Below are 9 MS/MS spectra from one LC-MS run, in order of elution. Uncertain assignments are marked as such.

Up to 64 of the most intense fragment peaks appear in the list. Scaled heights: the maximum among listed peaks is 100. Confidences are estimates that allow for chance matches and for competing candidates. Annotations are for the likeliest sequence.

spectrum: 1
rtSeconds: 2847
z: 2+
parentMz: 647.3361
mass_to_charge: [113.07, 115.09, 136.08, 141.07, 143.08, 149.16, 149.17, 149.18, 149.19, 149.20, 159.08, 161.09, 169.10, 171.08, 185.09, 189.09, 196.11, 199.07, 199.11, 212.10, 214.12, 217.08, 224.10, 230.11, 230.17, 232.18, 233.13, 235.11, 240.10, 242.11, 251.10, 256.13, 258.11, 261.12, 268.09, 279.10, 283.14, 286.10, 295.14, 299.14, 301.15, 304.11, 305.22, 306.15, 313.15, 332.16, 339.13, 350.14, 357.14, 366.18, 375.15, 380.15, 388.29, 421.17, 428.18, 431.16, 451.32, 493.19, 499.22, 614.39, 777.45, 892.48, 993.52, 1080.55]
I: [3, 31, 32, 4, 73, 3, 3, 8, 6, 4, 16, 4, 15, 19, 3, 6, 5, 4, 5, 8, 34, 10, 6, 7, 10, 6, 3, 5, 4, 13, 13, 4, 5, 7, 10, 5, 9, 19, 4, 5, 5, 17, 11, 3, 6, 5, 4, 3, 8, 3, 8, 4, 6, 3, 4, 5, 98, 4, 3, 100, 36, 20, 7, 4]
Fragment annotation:
y1: 451.32
y2: 614.39
y3: 777.45
y4: 892.48
y5: 993.52
y6: 1080.55
b2: 143.08
b3: 214.12
b4: 301.15
b3-H2O: 196.11
b4-H2O: 283.14
b6-H2O: 499.22
a2: 115.09
int. AS-H2O: 141.07
int. AS: 159.08
int. ST-CO: 161.09
int. ST-H2O: 171.08
int. ST: 189.09
int. TD-H2O: 199.07
int. AAS-H2O: 212.10
int. TD: 217.08
int. AAS: 230.11
int. DY-CO: 251.10
int. DY: 279.10
int. STD-H2O: 286.10
int. STD: 304.11
int. ASTD: 375.15
int. TDY: 380.15
imm. Y: 136.08
whole tag: 305.22
Top hit: AAASTDYYK(+304.21), probability 99%

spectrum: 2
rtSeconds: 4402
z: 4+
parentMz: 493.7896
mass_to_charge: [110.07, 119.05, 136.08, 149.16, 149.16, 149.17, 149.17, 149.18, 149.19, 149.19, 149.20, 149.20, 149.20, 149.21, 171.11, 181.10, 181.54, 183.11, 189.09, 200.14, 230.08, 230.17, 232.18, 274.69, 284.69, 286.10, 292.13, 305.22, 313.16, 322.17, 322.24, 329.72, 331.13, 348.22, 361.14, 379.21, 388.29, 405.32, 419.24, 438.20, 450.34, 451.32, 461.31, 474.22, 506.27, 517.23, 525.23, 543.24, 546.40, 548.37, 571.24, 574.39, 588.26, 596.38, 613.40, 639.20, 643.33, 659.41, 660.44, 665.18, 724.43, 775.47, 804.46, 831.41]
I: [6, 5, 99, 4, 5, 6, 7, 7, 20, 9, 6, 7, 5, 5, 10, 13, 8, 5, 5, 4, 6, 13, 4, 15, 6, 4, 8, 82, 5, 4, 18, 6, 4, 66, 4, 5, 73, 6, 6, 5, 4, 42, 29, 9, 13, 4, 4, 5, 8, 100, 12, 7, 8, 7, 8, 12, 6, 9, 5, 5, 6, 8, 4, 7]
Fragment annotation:
y1: 451.32
y2: 548.37
y2²⁺: 274.69
b2: 171.11
b5: 474.22
b6: 588.26
y3-NH3: 659.41
b6-NH3: 571.24
int. TDN: 331.13
int. GSTD: 361.14
int. NIK(+304.21): 660.44
int. K(+304.21)YQ: 724.43
int. DNIK(+304.21): 775.47
imm. Y: 136.08
whole tag: 305.22
Top hit: IGSTDNIK(+304.21)YQPK(+304.21), probability 70%; alternatively something unlisted, probability 30%

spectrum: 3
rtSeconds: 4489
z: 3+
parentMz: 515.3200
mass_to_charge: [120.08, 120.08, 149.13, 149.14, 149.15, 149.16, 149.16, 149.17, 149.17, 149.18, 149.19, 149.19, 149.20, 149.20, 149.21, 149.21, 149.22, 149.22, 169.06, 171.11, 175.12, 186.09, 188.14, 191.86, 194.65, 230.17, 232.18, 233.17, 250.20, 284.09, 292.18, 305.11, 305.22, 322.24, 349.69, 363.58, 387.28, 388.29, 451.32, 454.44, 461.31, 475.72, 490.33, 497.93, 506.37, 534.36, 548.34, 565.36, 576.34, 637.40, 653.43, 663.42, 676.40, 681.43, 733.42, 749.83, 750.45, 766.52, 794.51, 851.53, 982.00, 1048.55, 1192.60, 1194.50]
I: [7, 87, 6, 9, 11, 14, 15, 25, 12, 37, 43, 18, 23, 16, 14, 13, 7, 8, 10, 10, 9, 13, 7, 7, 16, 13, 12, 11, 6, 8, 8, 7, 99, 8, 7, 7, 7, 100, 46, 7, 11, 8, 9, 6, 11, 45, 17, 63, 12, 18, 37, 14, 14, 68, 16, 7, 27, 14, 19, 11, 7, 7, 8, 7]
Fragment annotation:
y1: 451.32
y2: 565.36
y4: 750.45
b2: 534.36
b3: 681.43
b4: 794.51
b5: 851.53
y2-NH3: 548.34
y3-NH3: 676.40
y4-NH3: 733.42
b3-H2O: 663.42
a2: 506.37
a3: 653.43
a4: 766.52
imm. F: 120.08
whole tag: 305.22
Top hit: K(+304.21)TFLGQNK(+304.21), probability 90%; alternatively (+304.21)-KTFLGQNK(+304.21), probability 5%

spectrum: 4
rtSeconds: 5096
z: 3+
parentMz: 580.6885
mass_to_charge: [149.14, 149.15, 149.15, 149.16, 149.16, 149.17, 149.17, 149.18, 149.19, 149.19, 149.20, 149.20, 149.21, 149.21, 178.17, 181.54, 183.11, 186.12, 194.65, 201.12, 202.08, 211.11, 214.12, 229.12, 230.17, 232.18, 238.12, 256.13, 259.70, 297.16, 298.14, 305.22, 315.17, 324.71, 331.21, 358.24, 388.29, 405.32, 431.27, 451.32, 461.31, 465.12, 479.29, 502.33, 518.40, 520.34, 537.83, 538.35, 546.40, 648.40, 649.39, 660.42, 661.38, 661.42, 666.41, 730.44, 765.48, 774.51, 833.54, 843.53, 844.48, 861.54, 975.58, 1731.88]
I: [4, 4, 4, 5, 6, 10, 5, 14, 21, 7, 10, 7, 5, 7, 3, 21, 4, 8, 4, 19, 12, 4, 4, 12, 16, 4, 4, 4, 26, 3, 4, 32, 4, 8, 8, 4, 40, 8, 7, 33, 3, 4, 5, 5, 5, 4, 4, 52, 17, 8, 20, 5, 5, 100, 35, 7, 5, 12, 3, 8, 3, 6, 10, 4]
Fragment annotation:
y1: 451.32
y2: 538.35
y3: 666.41
y4: 765.48
b2: 546.40
b3: 661.42
b3²⁺: 331.21
b4: 774.51
b5: 861.54
b5²⁺: 431.27
b6: 975.58
b7²⁺: 537.83
y2-H2O: 520.34
y3-H2O: 648.40
y3-NH3: 649.39
y3-H2O²⁺: 324.71
b5-H2O: 843.53
b6-H2O²⁺: 479.29
a1: 405.32
a2: 518.40
a5: 833.54
int. LS-H2O: 183.11
int. NV-CO: 186.12
int. LS: 201.12
int. SN: 202.08
int. NV: 214.12
int. LD: 229.12
int. LSN-H2O: 297.16
int. LSN: 315.17
whole tag: 305.22
Top hit: K(+304.21)LDLSNVQSK(+304.21), probability 95%

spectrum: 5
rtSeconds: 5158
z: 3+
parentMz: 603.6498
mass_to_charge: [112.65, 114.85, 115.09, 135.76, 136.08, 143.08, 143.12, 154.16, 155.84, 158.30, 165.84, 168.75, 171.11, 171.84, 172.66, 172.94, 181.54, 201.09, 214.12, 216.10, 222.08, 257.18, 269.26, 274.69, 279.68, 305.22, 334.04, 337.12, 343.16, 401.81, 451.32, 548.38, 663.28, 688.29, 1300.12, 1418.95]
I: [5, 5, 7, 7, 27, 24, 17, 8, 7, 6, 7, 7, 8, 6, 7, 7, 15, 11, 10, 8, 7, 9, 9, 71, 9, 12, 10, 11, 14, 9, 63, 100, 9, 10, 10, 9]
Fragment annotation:
y1: 451.32
y2: 548.38
y2²⁺: 274.69
b2: 143.08
b3: 214.12
b4: 343.16
a2: 115.09
int. GL-CO: 143.12
int. GL: 171.11
int. AE: 201.09
imm. Y: 136.08
whole tag: 305.22
Top hit: AAAEVNQEYGLDPK(+304.21), probability 80%; alternatively something unlisted, probability 20%

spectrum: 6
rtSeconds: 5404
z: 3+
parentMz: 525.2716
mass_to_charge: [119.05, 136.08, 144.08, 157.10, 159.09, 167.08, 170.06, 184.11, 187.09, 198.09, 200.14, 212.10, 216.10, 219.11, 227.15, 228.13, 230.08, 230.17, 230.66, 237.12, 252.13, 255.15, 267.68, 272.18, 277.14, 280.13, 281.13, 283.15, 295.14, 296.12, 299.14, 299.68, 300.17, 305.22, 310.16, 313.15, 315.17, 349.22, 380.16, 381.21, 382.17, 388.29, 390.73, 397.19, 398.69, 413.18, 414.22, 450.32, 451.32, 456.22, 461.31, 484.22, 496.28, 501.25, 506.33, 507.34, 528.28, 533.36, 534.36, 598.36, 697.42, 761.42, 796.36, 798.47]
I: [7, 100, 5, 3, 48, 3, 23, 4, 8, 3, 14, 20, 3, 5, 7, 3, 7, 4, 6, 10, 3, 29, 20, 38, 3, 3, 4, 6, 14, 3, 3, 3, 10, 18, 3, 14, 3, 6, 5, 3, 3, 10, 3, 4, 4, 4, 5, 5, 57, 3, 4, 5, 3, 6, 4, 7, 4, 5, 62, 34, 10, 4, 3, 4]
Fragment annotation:
y1: 451.32
y2: 598.36
y2²⁺: 299.68
y3: 761.42
y3²⁺: 381.21
b2: 300.17
b3: 414.22
b4: 501.25
y2-CH4SO: 534.36
y2-CH4SO²⁺: 267.68
y3-CH4SO: 697.42
y3-CH4SO²⁺: 349.22
y4-CH4SO: 798.47
y6-H2O²⁺: 528.28
b3-NH3: 397.19
b4-NH3: 484.22
b7-NH3: 796.36
a2: 272.18
int. PN-CO: 184.11
int. NT-H2O: 198.09
int. PN: 212.10
int. NT: 216.10
int. LN: 228.13
int. NSP-H2O: 281.13
int. PNT-H2O: 295.14
int. NSP: 299.14
int. PNT: 313.15
int. LNS: 315.17
int. NSPN: 413.18
imm. Y: 136.08
imm. W: 159.09
whole tag: 305.22
Top hit: WLNSPNTYM(+15.99)K(+304.21), probability 99%

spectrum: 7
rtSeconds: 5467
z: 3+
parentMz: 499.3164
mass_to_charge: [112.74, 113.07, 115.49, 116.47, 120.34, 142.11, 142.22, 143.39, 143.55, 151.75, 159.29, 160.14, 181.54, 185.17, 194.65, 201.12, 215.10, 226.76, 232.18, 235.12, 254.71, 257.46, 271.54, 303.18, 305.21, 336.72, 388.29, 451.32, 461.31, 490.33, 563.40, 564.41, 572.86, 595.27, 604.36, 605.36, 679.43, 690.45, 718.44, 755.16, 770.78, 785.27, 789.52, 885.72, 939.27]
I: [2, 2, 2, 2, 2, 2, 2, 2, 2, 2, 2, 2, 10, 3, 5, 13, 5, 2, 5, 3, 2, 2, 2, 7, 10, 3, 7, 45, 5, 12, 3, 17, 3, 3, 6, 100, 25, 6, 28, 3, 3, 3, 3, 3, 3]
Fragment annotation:
y1: 451.32
y2: 564.41
y3: 679.43
b2: 490.33
b3: 605.36
b3²⁺: 303.18
b4: 718.44
a4: 690.45
int. VD: 215.10
whole tag: 305.21
Top hit: K(+304.21)GDIVDIK(+304.21), probability 90%

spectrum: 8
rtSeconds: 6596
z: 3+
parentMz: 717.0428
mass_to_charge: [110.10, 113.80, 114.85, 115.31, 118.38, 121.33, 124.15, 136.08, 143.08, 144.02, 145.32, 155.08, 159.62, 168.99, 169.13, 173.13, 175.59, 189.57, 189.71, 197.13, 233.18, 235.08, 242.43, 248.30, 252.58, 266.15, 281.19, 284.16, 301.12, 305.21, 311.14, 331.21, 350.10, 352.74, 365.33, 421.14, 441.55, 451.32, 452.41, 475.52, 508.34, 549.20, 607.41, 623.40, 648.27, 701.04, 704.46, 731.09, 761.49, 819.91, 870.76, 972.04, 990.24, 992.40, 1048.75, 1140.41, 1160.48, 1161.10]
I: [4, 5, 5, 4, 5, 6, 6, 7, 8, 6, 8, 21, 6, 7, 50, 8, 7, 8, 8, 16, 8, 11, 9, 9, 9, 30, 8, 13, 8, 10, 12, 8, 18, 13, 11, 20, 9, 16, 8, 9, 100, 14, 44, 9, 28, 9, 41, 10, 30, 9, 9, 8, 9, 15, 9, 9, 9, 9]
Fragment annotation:
y1: 451.32
y2: 508.34
y3: 607.41
y4: 704.46
y4²⁺: 352.74
y5: 761.49
b2: 235.08
b3: 350.10
b4: 421.14
b5: 549.20
b6: 648.27
b9: 992.40
int. GP: 155.08
int. PV-CO: 169.13
int. PV: 197.13
int. PVS-H2O: 266.15
int. PVS: 284.16
whole tag: 305.21
Top hit: M(+15.99)SDAQVQTDPVSIGPVGK(+304.21), probability 99%

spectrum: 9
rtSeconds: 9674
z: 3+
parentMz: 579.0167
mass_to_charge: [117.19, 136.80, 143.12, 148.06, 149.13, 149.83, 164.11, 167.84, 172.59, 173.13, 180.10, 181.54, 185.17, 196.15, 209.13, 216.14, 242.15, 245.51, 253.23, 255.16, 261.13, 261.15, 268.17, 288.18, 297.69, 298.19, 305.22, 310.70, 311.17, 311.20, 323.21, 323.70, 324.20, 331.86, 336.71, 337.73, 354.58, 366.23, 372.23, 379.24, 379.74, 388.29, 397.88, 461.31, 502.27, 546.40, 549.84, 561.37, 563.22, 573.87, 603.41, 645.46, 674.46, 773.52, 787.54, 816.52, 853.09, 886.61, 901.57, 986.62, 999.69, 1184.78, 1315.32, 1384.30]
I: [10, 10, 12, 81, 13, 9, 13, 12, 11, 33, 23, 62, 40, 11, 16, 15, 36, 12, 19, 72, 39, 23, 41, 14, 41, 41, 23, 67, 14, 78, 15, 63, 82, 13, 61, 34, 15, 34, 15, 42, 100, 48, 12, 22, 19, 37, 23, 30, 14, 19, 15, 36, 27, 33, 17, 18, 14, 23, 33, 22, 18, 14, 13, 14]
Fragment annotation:
y1: 148.06
y2: 261.15
b3: 645.46
b4: 773.52
b5: 886.61
b6: 999.69
b7²⁺: 573.87
a2: 185.17
whole tag: 305.22
Top hit: VLK(+304.21)QLLM(+15.99)LQSLE, probability 85%; alternatively something unlisted, probability 15%

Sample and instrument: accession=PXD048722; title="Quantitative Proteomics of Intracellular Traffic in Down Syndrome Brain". The sample is from Mus musculus. Conditions of this sample: strain: Ts65Dn x B6C3F1 offspring; material: cerebral cortex synaptic fraction; extract: Triton-insoluble synaptic fraction. Digest: trypsin. Source instrument: Orbitrap Fusion.